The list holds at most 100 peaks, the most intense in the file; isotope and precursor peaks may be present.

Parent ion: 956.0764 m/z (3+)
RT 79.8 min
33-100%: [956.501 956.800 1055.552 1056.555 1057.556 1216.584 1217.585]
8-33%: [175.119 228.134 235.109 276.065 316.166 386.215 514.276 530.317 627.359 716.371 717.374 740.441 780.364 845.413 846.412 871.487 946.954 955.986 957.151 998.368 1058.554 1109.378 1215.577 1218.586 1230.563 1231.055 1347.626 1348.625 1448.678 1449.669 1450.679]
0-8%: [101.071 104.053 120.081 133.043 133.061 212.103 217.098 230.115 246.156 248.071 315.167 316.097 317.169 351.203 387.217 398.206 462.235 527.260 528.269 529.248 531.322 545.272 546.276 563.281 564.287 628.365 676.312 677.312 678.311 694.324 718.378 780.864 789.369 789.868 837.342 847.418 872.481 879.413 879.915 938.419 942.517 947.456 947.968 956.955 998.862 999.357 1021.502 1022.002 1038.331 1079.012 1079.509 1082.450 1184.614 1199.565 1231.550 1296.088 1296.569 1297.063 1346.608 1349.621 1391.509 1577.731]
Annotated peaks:
m/z 175.119: y1 +R
m/z 386.215: y3 +PN
m/z 514.276: y4 +Q
m/z 627.359: y5 +L
m/z 740.441: y6 +L
m/z 871.487: y7 +M
m/z 942.517: y8 +A
m/z 1056.555: y9 +N
m/z 1184.614: y10 +Q
m/z 879.413: y16^2+
m/z 1021.502: y19^2+ +GRA
m/z 1079.012: y20^2+ +D
m/z 1230.563: y23^2+ +GDM
m/z 1296.088: y24^2+ +M
m/z 276.065: b2 +DC(+57.02)
m/z 1038.331: b9
m/z 1109.378: b10 +A
m/z 1391.509: b14
m/z 998.368: b19^2+
m/z 248.071: a2
m/z 212.103: int. PGG
m/z 101.071: imm(Q)
m/z 104.053: imm(M)
m/z 133.043: imm(C(cam))
m/z 387.217: y3 isotope
m/z 628.365: y5 isotope
m/z 879.915: y16^2+ isotope
m/z 998.862: b19^2+ isotope
m/z 999.357: b19^2+ 2nd isotope
m/z 1022.002: y19^2+ isotope
m/z 1057.556: y9 isotope
m/z 1058.554: y9 2nd isotope
m/z 1079.509: y20^2+ isotope
m/z 1231.055: y23^2+ isotope
m/z 1231.550: y23^2+ 2nd isotope
Candidate peptides:
1. DC(+57.02)MGDMDGRAPGGAC(+57.02)MQNAMLLQPNR | secure, 99%
Modified residues: carbamidomethylation on C2 and carbamidomethylation on C15; Backbone bonds with an ion: 16 of 25; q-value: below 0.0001; Protein's organism: Mus musculus; Observed mass: 2865.207 Da; Residues the ladder does not order: D1-C2, G4-M6, G8-R9, P11-A14, C15-M16, P24-N25
Likely interfering peptide: FSVQTMC(+57.02)PIEGEGNIAR, 2+, precursor 954.95. Ions: b2 235.109, y2 246.156, b4 462.235, b5 563.281, b6 694.324, y7 716.371, y8 845.413, y10 1055.552, y11 1215.577

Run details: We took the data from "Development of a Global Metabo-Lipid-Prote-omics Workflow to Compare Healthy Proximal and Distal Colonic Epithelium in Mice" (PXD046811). The sample under study is from Mus musculus. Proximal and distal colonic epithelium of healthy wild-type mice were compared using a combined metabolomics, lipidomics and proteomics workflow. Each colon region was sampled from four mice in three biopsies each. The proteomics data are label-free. Recorded for this sample: genotype: wild type; health: healthy. Digest: trypsin. Fragmentation was carried out by HCD, with Q Exactive HF-X as the instrument.